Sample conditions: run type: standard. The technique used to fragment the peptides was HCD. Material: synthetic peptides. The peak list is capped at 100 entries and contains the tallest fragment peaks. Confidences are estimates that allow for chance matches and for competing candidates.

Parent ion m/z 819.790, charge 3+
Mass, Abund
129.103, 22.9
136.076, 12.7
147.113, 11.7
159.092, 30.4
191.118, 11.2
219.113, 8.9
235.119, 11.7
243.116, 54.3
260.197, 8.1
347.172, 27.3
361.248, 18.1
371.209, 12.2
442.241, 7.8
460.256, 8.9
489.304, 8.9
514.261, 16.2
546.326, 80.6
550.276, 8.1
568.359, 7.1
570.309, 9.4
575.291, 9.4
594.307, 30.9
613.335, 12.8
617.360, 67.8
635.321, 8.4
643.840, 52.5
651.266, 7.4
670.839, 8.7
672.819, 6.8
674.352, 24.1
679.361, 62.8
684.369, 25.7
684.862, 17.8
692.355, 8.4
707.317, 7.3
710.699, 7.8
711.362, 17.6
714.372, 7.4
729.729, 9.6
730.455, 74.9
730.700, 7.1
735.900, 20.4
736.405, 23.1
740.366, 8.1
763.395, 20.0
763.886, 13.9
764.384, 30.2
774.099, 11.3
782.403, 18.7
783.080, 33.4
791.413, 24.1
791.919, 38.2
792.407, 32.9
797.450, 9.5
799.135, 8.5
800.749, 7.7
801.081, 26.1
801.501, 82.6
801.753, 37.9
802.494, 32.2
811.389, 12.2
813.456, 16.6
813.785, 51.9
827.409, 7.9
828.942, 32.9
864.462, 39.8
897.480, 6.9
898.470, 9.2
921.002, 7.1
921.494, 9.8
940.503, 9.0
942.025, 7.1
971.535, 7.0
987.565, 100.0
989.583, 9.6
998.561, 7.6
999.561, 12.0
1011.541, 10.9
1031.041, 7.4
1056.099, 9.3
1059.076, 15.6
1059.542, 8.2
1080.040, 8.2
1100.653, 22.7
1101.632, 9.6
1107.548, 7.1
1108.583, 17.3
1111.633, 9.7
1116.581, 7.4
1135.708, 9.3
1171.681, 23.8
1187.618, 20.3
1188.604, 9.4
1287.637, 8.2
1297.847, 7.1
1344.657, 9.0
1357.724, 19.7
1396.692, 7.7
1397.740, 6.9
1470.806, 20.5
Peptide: AFQIDVKEQGAVALWALAGQTLK [0.99]
Chemical formula: C113H181N29O32
Bond coverage: 19 of 22
Order not shown by the fragments: A1-F2, K7-Q9
Fragment assignments: 129.10 -> y1-H2O, 147.11 -> y1, 159.09 -> imm(W), 191.12 -> a2, 219.11 -> b2, 260.20 -> y2, 347.17 -> b3, 361.25 -> y3, 371.21 -> int. ALW, 442.24 -> b4-H2O, 460.26 -> b4, 489.30 -> y4, 546.33 -> y5, 550.28 -> b10-NH3 2+, 575.29 -> b5, 594.31 -> b11 2+, 617.36 -> y6, 635.32 -> b12-NH3 2+, 643.84 -> b12 2+, 670.84 -> b13-NH3 2+, 674.35 -> b6, 679.36 -> b13 2+, 730.46 -> y7, 735.90 -> b14 2+, 736.41 -> b14 2+ isotope, 813.79 -> p-H2O 3+, 828.94 -> b15 2+, 864.46 -> b16 2+, 921.00 -> b17 2+, 942.03 -> y18 2+, 987.57 -> y9, 999.56 -> y19 2+, 1056.10 -> y20 2+, 1059.54 -> b9, 1100.65 -> y10, 1111.63 -> y21-NH3 2+, 1116.58 -> b10, 1171.68 -> y11, 1187.62 -> b11, 1357.72 -> b13, 1470.81 -> b14